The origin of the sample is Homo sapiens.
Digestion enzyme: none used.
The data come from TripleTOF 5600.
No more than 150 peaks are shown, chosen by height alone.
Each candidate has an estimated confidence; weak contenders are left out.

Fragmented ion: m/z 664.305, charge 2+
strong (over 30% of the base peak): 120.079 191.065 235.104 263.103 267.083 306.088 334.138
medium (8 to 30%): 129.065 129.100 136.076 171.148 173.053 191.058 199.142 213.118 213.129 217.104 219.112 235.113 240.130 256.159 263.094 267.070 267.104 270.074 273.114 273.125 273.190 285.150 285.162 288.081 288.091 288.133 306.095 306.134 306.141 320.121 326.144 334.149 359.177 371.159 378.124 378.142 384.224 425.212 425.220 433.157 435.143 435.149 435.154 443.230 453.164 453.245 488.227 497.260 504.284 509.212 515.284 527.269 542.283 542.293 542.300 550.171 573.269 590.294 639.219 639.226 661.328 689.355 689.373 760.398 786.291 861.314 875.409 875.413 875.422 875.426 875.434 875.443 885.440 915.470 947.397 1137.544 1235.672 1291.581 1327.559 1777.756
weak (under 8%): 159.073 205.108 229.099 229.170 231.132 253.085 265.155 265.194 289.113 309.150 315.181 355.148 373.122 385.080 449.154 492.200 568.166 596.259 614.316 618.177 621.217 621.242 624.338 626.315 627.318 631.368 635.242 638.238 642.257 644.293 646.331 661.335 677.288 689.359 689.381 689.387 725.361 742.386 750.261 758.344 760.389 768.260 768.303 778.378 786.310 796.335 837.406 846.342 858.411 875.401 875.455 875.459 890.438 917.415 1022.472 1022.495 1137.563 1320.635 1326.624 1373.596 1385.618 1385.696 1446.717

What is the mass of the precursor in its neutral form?
The calculation (m/z − 1.00728) × 2 returns 1326.595 Da.

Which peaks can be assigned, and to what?
120.079 [Imm-F]; 171.148 [a2]; 173.053 [y2-H2O]; 191.065 [y2]; 199.142 [b2]; 256.159 [b3]; 273.114 [GQS internal]; 288.081 [y3-H2O]; 288.133 [SAF-H2O internal]; 306.095 [y3]; 306.141 [SAF internal]; 320.121 [FDG internal]; 334.138 [FAD internal]; 378.124 [DFD internal]; 384.224 [b4]; 435.149 [y4-H2O]; 453.164 [y4]; 453.245 [b5-H2O]; 542.293 [b6]; 550.171 [y5-H2O]; 621.217 [y6-H2O]; 639.226 [y6]; 689.355 [b7]; 742.386 [b8-H2O]; 760.398 [b8]; 768.303 [y7-H2O]; 786.291 [y7]; 858.411 [b9-NH3]; 875.426 [b9]; 1022.495 [b10]; 1137.544 [b11]

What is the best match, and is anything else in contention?
1) VVGQSAFADFDGD (99%)